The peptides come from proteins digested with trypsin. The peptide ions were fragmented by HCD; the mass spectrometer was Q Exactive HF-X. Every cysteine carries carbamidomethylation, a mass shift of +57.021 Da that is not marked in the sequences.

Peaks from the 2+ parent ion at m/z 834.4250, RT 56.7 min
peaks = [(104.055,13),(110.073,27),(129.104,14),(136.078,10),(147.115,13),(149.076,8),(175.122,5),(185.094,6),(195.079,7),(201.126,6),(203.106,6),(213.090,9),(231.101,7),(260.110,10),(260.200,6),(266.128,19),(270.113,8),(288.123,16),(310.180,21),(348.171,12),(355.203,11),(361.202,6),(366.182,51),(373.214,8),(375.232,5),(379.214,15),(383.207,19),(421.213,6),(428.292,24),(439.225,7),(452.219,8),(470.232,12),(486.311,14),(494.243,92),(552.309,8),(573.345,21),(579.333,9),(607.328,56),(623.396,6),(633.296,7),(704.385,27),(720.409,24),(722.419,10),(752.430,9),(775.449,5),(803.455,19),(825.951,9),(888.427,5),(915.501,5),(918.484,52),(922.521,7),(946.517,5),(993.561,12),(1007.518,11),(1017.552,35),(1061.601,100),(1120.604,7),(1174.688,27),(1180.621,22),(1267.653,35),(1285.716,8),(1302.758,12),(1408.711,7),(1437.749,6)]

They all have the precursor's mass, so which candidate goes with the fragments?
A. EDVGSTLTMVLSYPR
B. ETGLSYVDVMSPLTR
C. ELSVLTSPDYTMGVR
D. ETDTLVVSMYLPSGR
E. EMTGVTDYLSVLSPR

Answer: B, ETGLSYVDVMSPLTR.

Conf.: high, 90%
Annotation: 104.055 (imm. M), 136.078 (imm. Y), 175.122 (y1), 203.106 (a2), 213.090 (b2-H2O), 231.101 (b2), 270.113 (b3-H2O), 288.123 (b3), 421.213 (GLSY internal), 470.232 (b5-H2O), 486.311 (y4), 573.345 (y5), 633.296 (b6-H2O), 704.385 (y6), 803.455 (y7), 918.484 (y8), 1017.552 (y9), 1180.621 (y10), 1267.653 (y11), 1437.749 (y13)
Probably co-isolated: DLHQIPEIGLLEYK (2+, m/z 834.47): 147.115 (y1), 310.180 (y2), 366.182 (b3), 439.225 (y3), 494.243 (b4), 552.309 (y4), 607.328 (b5), 722.419 (y6), 946.517 (b8), 1061.601 (y9), 1174.688 (y10)